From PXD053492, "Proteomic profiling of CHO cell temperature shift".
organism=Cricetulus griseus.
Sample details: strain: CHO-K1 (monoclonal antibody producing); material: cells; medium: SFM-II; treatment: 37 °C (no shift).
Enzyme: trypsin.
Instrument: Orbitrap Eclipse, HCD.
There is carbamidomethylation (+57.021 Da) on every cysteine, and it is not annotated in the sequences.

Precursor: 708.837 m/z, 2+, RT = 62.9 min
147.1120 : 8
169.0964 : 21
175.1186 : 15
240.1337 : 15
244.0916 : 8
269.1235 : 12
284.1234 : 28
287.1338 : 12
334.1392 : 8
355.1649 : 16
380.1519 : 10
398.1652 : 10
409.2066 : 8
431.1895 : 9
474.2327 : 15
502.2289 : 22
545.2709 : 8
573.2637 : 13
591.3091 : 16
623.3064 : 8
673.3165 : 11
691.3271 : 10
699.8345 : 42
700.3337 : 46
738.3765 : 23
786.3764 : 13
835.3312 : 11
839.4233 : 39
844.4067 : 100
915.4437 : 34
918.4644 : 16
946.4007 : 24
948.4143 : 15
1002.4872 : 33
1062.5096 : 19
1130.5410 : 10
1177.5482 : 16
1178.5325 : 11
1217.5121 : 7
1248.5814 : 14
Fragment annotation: y1 at 175.12 | y7 at 844.41 | y8 at 915.44 | y9 at 1062.51 | y10 at 1177.55 | y11 at 1248.58 | y12++ at 673.32 | b2 at 169.10 | b3 at 240.13 | b4 at 355.16 | b5 at 502.23 | b6 at 573.26 | a5 at 474.23 | a6 at 545.27 | parent-H2O++ at 699.83 | int PAD at 284.12 | int ADF at 334.14 | int PADF at 431.19 | parent-H2O++ 13C at 700.33
Interpretation: APADFAPQCLNGR
Probability correct: 99%
Also possible: none
PTMs: only the fixed ones
Elemental formula: C60H93N19O19S
Calculated mass: 1415.6616 Da
Cleavages seen: 7 of 12
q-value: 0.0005
Precursor neutral mass: 1415.659 Da
Order not shown by the fragments: P7-G12